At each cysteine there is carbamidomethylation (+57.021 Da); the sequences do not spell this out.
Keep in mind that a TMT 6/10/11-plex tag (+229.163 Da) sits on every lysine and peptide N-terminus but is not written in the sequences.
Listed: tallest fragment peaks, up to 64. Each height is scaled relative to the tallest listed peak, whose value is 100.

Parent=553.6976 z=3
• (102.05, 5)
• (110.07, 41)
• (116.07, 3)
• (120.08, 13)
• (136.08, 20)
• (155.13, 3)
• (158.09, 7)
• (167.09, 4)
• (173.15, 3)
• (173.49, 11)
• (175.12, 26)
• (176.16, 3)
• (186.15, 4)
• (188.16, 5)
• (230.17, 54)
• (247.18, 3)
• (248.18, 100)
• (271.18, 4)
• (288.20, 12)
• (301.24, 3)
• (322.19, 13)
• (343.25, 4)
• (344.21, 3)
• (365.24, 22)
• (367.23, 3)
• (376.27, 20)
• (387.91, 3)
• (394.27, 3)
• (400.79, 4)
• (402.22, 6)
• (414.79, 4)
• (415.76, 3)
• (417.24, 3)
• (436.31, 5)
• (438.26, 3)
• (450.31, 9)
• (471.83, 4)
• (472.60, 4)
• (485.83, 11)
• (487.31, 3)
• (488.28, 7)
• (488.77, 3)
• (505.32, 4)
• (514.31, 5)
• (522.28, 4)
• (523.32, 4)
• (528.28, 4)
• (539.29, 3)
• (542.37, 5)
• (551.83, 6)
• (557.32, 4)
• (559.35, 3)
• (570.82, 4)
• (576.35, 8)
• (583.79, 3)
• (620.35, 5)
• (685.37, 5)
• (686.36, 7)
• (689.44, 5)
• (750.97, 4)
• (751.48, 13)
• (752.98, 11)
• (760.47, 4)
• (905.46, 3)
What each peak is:
mz,ion
376.27,y1
505.32,y2
576.35,y3
689.44,y4
760.47,y5
343.25,b1
414.79,b3^2
450.31,b4^2
485.83,b5^2
542.37,b6^2
487.31,y2-H2O
102.05,E immonium
230.17,cleaved tag
ID: LKQAAIAEK, probability 0.90
PTMs: only the fixed ones; Elemental formula: C67[13C]12H138N15[15N]3O19; Monoisotopic mass: 1658.0699 Da; Matched intensity: 23%; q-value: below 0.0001

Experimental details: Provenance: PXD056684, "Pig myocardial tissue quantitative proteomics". The biological material was derived from Sus scrofa domesticus. The sample: strain: Large White; material: myocardial tissue. Proteins were subjected to digestion with trypsin. Spectra were recorded on Orbitrap Fusion using HCD fragmentation.